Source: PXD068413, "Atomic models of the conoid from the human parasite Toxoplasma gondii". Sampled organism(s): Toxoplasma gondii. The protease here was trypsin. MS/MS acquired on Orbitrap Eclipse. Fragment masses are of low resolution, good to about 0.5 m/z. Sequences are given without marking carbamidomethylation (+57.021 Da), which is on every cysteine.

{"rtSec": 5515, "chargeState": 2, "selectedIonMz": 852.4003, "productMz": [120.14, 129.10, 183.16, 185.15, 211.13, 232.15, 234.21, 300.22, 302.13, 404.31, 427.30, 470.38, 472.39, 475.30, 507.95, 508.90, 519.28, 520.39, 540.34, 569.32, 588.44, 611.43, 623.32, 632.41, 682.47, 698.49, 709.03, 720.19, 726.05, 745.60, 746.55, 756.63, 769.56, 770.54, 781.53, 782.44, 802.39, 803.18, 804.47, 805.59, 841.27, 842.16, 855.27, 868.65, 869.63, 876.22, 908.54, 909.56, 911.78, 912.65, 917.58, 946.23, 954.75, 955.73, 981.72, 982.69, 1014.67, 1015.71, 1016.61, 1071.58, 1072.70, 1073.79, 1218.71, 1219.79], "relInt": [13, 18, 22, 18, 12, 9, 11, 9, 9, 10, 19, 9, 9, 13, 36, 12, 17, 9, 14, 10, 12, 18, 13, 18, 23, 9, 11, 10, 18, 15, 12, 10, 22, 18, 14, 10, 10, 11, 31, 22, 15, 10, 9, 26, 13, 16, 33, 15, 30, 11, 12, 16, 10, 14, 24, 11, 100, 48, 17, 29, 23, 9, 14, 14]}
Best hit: LADDAFYYILGDDGR, fairly high
PTMs: none | Molecular formula: C77H110N18O26 | Monoisotopic mass: 1702.7839 Da | Error: +1.3 ppm | Matched intensity: 18% | Backbone bonds with an ion: 8 of 14 | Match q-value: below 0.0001 | Protein match: Uncharacterized protein (TGME49_313480, S8ERD7) | Location: 860-874
Identified fragments:
  232.15 y2
  519.28 y5
  632.41 y6
  908.54 y8
  1071.58 y9
  1218.71 y10
  185.15 b2
  300.22 b3
  120.14 immonium F
  909.56 y8 iso1
  1072.70 y9 iso1